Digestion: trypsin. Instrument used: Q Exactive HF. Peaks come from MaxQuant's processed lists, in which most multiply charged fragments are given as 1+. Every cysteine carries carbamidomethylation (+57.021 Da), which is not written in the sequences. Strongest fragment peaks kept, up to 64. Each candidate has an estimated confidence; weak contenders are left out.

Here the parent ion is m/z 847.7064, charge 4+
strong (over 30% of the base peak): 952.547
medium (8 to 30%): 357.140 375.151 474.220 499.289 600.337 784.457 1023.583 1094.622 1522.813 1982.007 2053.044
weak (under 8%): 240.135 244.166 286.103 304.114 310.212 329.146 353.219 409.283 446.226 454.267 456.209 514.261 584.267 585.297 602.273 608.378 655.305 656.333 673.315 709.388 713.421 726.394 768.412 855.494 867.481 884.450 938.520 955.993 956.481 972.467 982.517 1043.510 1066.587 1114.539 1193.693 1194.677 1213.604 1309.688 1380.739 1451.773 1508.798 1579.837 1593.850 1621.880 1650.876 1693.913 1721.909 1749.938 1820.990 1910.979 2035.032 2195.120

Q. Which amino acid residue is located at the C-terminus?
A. Lysine [K].

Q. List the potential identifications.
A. TDSAVGAAPVLVTEEVKQDAAAAVAAPAAITPSAPK (99%)

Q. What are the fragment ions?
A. 244.166 -> y2, 499.289 -> y5, 600.337 -> y6, 713.421 -> y7, 784.457 -> y8, 855.494 -> y9, 952.547 -> y10, 1023.583 -> y11, 1094.622 -> y12, 1193.693 -> y13, 304.114 -> b3, 375.151 -> b4, 474.220 -> b5, 602.273 -> b7, 673.315 -> b8, 982.517 -> b11, 1910.979 -> b19, 955.993 -> b19(2+), 1982.007 -> b20, 2053.044 -> b21, 2195.120 -> b23, 286.103 -> b3-H2O, 357.140 -> b4-H2O, 456.209 -> b5-H2O, 584.267 -> b7-H2O, 655.305 -> b8-H2O, 2035.032 -> b21-H2O, 446.226 -> a5, 240.135 -> internal AAP, 310.212 -> internal PVL, 329.146 -> internal DAAA, 353.219 -> internal PAAI, 409.283 -> internal PVLV, 454.267 -> internal PAAIT